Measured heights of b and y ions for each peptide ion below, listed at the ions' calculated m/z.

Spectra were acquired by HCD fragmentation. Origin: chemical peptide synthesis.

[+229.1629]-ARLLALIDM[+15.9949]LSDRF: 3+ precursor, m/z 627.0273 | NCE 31
166.086(0.098) "y1+"
229.158(0.073) "b2++"
285.700(0.024) "b3++"
322.187(0.451) "y2+"
342.242(0.037) "b4++"
377.760(0.085) "b5++"
434.303(0.244) "b6++"
437.214(0.049) "y3+"
490.845(0.219) "b7++"
524.246(0.134) "y4+"
548.358(1.000) "b8++"
621.876(0.110) "b9++"
637.330(0.134) "y5+"
678.418(0.073) "b10++"
754.514(0.049) "b5+"
779.447(0.098) "b12++"
784.366(0.207) "y6+"
867.598(0.085) "b6+"
899.393(0.122) "y7+"
1012.477(0.049) "y8+"

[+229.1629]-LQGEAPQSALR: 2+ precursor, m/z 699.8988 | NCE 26
343.254(0.500) "b1+"
657.377(0.500) "b4+"
728.414(1.000) "b5+"
1056.543(0.500) "y10+"

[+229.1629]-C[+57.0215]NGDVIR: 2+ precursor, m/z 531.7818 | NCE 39
175.119(0.680) "y1+"
288.203(0.070) "y2+"
387.271(0.640) "y3+"
390.201(0.090) "b1+"
504.244(0.040) "b2+"
559.320(0.050) "y5+"
561.265(0.040) "b3+"
673.363(0.060) "y6+"
676.292(1.000) "b4+"
775.361(0.550) "b5+"
888.445(0.150) "b6+"

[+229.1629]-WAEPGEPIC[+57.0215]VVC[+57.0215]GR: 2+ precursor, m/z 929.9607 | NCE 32
175.119(0.130) "y1+"
232.140(0.050) "y2+"
392.171(0.070) "y3+"
416.250(0.420) "b1+"
480.741(0.010) "y8++"
487.287(0.400) "b2+"
491.239(0.050) "y4+"
590.308(0.050) "y5+"
616.329(0.960) "b3+"
622.300(0.030) "y11++"
750.339(0.070) "y6+"
770.403(0.060) "b5+"
899.446(0.410) "b6+"
960.475(0.470) "y8+"
996.499(0.030) "b7+"
1089.518(0.030) "y9+"
1109.583(0.060) "b8+"
1146.539(0.070) "y10+"
1243.592(1.000) "y11+"
1269.614(0.050) "b9+"
1368.682(0.030) "b10+"
1372.635(0.170) "y12+"
1443.672(0.320) "y13+"
1467.750(0.030) "b11+"
1684.802(0.040) "b13+"

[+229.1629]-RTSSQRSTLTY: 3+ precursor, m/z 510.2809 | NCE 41
182.081(1.000) "y1+"
193.639(0.129) "b1++"
244.163(0.048) "b2++"
283.129(0.403) "y2+"
287.679(0.048) "b3++"
331.195(0.081) "b4++"
386.271(0.032) "b1+"
395.224(0.161) "b5++"
473.275(0.097) "b6++"
497.261(0.032) "y4+"
516.791(0.097) "b7++"
567.315(0.323) "b8++"
623.857(0.129) "b9++"
661.383(0.081) "b4+"
674.381(0.048) "b10++"
789.442(0.129) "b5+"
955.484(0.048) "y8+"
1042.516(0.081) "y9+"
1143.564(0.065) "y10+"

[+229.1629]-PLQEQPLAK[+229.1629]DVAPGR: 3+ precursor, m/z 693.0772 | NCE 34
175.119(0.240) "y1+"
232.140(0.020) "y2+"
327.223(0.010) "b1+"
329.193(0.330) "y3+"
400.230(0.150) "y4+"
440.307(0.260) "b2+"
486.295(0.050) "y7++"
499.299(1.000) "y5+"
521.814(0.080) "y8++"
568.366(0.230) "b3+"
614.326(0.100) "y6+"
626.882(0.310) "y10++"
690.912(0.170) "y11++"
697.408(0.280) "b4+"
732.453(0.110) "b9++"
755.433(0.080) "y12++"
789.966(0.900) "b10++"
819.462(0.110) "y13++"
825.467(0.280) "b5+"
839.501(0.140) "b11++"
875.019(0.250) "b12++"
876.004(0.120) "y14++"
952.056(0.140) "b14++"
971.584(0.050) "y7+"
1035.604(0.020) "b7+"
1042.621(0.070) "y8+"
1106.641(0.020) "b8+"
1252.757(0.090) "y10+"
1509.859(0.010) "y12+"

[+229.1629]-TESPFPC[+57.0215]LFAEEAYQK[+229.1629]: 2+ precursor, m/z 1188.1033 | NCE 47
331.218(0.750) "b1+"
376.276(0.260) "y1+"
460.260(1.000) "b2+"
504.334(0.120) "y2+"
547.292(0.520) "b3+"
644.345(0.080) "b4+"
667.398(0.060) "y3+"
738.435(0.040) "y4+"
791.414(0.250) "b5+"
867.477(0.010) "y5+"
958.477(0.030) "y14++"
1048.497(0.030) "b7+"

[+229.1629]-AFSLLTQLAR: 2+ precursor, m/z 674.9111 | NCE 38
175.119(1.000) "y1+"
246.156(0.110) "y2+"
301.207(0.730) "b1+"
359.240(0.070) "y3+"
448.276(0.210) "b2+"
487.299(0.080) "y4+"
535.308(0.210) "b3+"
588.346(0.080) "y5+"
648.392(0.350) "b4+"
701.430(0.070) "y6+"
761.476(0.230) "b5+"
814.515(0.040) "y7+"
862.524(0.100) "b6+"
901.547(0.100) "y8+"
990.582(0.090) "b7+"
1048.615(0.140) "y9+"
1103.666(0.030) "b8+"
1174.703(0.040) "b9+"

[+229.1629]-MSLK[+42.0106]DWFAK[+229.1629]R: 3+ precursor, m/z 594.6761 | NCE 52
175.119(0.990) "y1+"
361.211(0.690) "b1+"
375.745(0.030) "y4++"
448.243(1.000) "b2+"
468.784(0.220) "y5++"
561.327(0.400) "b3+"
603.414(0.070) "y3+"
731.432(0.180) "b4+"
750.482(0.060) "y4+"
846.459(0.590) "b5+"
936.562(0.090) "y5+"
1051.589(0.050) "y6+"
1250.644(0.030) "b8+"

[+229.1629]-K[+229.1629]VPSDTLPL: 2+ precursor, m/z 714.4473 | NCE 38
229.155(0.750) "y2+"
342.239(0.020) "y3+"
435.794(0.020) "b4++"
493.308(1.000) "b5++"
543.832(0.620) "b6++"
587.428(0.170) "b1+"
600.374(0.220) "b7++"
648.900(0.010) "b8++"
686.497(0.160) "b2+"
870.581(0.010) "b4+"
985.608(0.150) "b5+"
1086.656(0.110) "b6+"
1199.740(0.070) "b7+"

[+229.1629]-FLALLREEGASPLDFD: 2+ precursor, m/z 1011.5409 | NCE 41
134.045(0.010) "y1+"
281.113(0.180) "y2+"
377.239(1.000) "b1+"
396.140(0.030) "y3+"
490.323(0.590) "b2+"
509.224(0.010) "y4+"
561.360(0.860) "b3+"
601.361(0.160) "b8++"
606.277(0.130) "y5+"
629.871(0.160) "b9++"
665.390(0.130) "b10++"
674.444(0.790) "b4+"
693.309(0.020) "y6+"
708.906(0.210) "b11++"
757.432(0.090) "b12++"
787.528(0.360) "b5+"
813.974(0.080) "b13++"
823.425(0.020) "y15++"
871.488(0.340) "b14++"
943.629(0.030) "b6+"
1072.672(0.020) "b7+"
1201.714(0.050) "b8+"
1258.736(0.040) "b9+"
1329.773(0.030) "b10+"
1416.805(0.040) "b11+"
1513.858(0.040) "b12+"
1532.759(0.040) "y14+"
1645.843(0.030) "y15+"